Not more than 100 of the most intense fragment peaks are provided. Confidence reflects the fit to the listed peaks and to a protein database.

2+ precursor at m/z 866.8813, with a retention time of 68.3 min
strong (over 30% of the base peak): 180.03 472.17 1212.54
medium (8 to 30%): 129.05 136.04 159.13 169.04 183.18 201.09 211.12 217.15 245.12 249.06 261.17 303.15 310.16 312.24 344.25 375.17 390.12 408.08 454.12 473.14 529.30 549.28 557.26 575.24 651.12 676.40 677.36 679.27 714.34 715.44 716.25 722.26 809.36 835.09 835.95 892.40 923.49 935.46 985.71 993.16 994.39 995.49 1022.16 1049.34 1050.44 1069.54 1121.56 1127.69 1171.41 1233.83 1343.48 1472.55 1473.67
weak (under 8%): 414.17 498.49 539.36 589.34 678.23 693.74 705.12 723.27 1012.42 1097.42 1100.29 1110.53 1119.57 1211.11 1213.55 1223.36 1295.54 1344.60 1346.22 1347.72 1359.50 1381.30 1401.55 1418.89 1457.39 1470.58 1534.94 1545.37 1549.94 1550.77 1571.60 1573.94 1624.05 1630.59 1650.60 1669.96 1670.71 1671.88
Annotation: y3 +PMK 375.17 | y4 +P 472.17 | y5 +C 575.24 | y6 +F 722.26 | y8 +NV 935.46 | y9 +N 1049.34 | y10 +Y 1212.54 | y11 +M 1343.48 | y12 +E 1472.55 | b2 +LM(ox) 261.17 | b3 +E 390.12 | y1-H2O 129.05 | y4-H2O 454.12 | y5-H2O 557.26 | imm(Y) 136.04 | y4 isotope 473.14 | y6 isotope 723.27 | y9 isotope 1050.44 | y10 isotope 1213.55 | y11 isotope 1344.60 | y12 isotope 1473.67
Sequence: LM(ox)EMYNNVFCPPMK (prob. 95%) / LMEM(ox)YNNVFCPPMK (prob. 5%)
Localization is not certain.
Modifications: oxidation on M2
Calculated monoisotopic mass: 1731.7493 Da
Precursor error: -0.7 ppm
Matched intensity: 36%
Backbone bonds with an ion: 9 of 13
From protein: SLIT-ROBO Rho GTPase-activating protein 2 (Srgap2, Q91Z67)
Residues: 329-342

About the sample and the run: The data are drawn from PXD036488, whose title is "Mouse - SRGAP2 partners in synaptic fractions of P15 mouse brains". The sample comes from Mus musculus. The sample: strain: Swiss; material: brain synaptic membrane fraction; time: postnatal day 15; extract: co-immunoprecipitation, on-bead tryptic digest. Digestion was done with trypsin. Fragmentation by HCD; spectra measured on Orbitrap Fusion. Expect fragment mass errors of up to 0.5 m/z.